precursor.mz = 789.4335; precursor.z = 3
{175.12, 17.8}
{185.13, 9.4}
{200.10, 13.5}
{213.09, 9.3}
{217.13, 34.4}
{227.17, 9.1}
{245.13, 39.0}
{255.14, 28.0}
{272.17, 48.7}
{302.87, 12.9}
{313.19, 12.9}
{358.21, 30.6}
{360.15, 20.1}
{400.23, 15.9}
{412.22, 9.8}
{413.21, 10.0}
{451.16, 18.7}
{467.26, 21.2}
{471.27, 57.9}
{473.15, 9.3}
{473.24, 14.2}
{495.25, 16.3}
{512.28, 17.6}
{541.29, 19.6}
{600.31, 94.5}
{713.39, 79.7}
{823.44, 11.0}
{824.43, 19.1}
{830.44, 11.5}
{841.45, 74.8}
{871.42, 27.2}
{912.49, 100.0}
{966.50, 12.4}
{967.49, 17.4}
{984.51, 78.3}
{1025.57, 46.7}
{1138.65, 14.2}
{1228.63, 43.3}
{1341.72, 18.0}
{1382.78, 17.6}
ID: VGAGNLPDFLPFLLAQIEAQPR, firm
Modifications: none | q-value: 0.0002 | Measured neutral mass: 2365.279 Da
Annotation: y1+ 175.12, int(LA) 185.13, int(AQ) 200.10, int(PD) 213.09, int(PF-CO) 217.13, int(LL) 227.17, int(PF) 245.13, y2-NH3+ 255.14, y2+ 272.17, int(LAQ) 313.19, int(FLP) 358.21, int(PDF) 360.15, y3+ 400.23, y7-H2O++ 412.22, y4+ 471.27, int(LPDF) 473.24, b6-NH3+ 495.25, b6+ 512.28, y5+ 600.31, y6+ 713.39, y7-H2O+ 823.44, y7-NH3+ 824.43, y7+ 841.45, b9+ 871.42, y8+ 912.49, b10-H2O+ 966.50, b10-NH3+ 967.49, b10+ 984.51, y9+ 1025.57, y10+ 1138.65, b12+ 1228.63, b13+ 1341.72, y12+ 1382.78

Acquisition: The sample was prepared from Mus musculus. Experimental condition: genotype: wild type; treatment: anti-MCCA antibody pull-down. The proteins were cleaved with trypsin. Instrument: Q Exactive, HCD.